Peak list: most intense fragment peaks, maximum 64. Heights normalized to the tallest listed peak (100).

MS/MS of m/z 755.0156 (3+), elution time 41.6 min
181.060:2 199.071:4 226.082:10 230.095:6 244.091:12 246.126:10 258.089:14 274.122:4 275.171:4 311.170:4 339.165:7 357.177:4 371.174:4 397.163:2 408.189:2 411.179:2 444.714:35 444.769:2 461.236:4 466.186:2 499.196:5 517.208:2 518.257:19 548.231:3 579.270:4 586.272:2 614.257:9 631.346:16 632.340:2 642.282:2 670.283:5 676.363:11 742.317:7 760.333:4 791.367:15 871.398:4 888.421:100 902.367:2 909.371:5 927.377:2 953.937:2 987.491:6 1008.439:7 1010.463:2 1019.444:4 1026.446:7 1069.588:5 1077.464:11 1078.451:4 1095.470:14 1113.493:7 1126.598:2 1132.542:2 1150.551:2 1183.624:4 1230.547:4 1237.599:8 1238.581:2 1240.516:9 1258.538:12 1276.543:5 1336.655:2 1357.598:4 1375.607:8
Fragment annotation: 275.171 is y2, 461.236 is y4, 518.257 is y5, 631.346 is y6, 791.367 is y7, 888.421 is y8, 444.714 is y8++, 987.491 is y9, 1150.551 is y10, 1237.599 is y11, 1336.655 is y12, 953.937 is y16++, 1010.463 is y17++, 244.091 is b2, 357.177 is b3, 517.208 is b4, 927.377 is b7, 1026.446 is b8, 1113.493 is b9, 1276.543 is b10, 1375.607 is b11, 871.398 is y8-NH3, 1132.542 is y10-H2O, 226.082 is b2-H2O, 339.165 is b3-H2O, 499.196 is b4-H2O, 909.371 is b7-H2O, 1008.439 is b8-H2O, 1095.470 is b9-H2O, 548.231 is b9-H2O++, 1258.538 is b10-H2O, 1357.598 is b11-H2O, 230.095 is int(PC(+57.02)-CO), 246.126 is int(LC(+57.02)-CO), 258.089 is int(PC(+57.02)), 274.122 is int(LC(+57.02)), 371.174 is int(PC(+57.02)I), 397.163 is int(C(+57.02)HV), 411.179 is int(LC(+57.02)H), 614.257 is int(PC(+57.02)IGGE)
Possible identities: {"ENLC(+57.02)LC(+57.02)HVSYVPC(+57.02)IGGEQK": "99%"}
Modified residues: carbamidomethylation on C4, carbamidomethylation on C6 and carbamidomethylation on C13
Mass error: +0.8 ppm
Cleavages seen: 13 of 18
From protein: CTP synthase (TGGT1_299210, A0A125YWQ6)
Taxon: Toxoplasma gondii

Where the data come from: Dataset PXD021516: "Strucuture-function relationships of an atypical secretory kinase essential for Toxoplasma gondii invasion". Source species: Toxoplasma gondii GT1. Protease: trypsin. The spectra were recorded on Q Exactive Plus.